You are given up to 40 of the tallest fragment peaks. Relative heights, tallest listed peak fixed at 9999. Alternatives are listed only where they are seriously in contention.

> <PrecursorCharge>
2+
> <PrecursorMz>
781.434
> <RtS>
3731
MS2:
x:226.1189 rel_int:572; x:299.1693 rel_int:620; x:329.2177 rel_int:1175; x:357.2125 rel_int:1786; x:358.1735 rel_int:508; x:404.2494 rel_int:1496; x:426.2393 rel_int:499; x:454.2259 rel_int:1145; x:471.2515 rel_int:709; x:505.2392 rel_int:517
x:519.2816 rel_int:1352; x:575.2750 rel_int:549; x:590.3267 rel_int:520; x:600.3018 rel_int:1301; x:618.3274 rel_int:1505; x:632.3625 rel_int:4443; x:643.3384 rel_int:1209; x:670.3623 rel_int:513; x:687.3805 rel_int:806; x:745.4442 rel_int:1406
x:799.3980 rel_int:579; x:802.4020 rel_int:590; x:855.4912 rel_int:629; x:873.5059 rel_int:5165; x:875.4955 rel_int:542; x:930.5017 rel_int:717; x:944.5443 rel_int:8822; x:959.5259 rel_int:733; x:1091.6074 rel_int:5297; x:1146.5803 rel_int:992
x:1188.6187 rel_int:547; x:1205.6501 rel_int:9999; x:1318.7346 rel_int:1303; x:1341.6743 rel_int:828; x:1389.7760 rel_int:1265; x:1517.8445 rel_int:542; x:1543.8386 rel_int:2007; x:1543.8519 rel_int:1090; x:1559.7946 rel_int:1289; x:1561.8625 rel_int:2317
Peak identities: 1205.6501 is y11+, 944.5443 is y9+, 1091.6074 is y10+, 873.5059 is y8+, 632.3625 is y6+, 1561.8625 is precursor+, 357.2125 is b4+, 618.3274 is b6+, 404.2494 is y4+, 745.4442 is y7+, 519.2816 is y5+, 1318.7346 is y12+, 1389.7760 is y13+, 329.2177 is a4+, 454.2259 is b5-NH3+, 930.5017 is b9+, 471.2515 is b5+, 855.4912 is y8-H2O+, 299.1693 is internal AIN, 799.3980 is b8-H2O+, 226.1189 is b3-H2O+, 1188.6187 is y11-NH3+, 590.3267 is a6+
Top hit: ATAINFAQLLDSVAK (prob. 99%)
Modified residues: none
Monoisotopic mass: 1560.8512 Da
Intensity explained: 79%
Bond coverage: 10 of 14
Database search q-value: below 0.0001
From protein: tRNA-2-methylthio-N(6)-dimethylallyladenosine synthase (miaB, A0A3M7LDP1)
Order not fixed by the main ion series: A1-T2, S12-K15

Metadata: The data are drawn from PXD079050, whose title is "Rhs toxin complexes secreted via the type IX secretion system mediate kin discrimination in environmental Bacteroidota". The biological material was derived from Chryseobacterium nematophagum. Sample details: material: culture supernatant (secreted proteins); time: overnight culture; extract: TCA precipitation. enzyme=trypsin. Acquisition was done on timsTOF HT.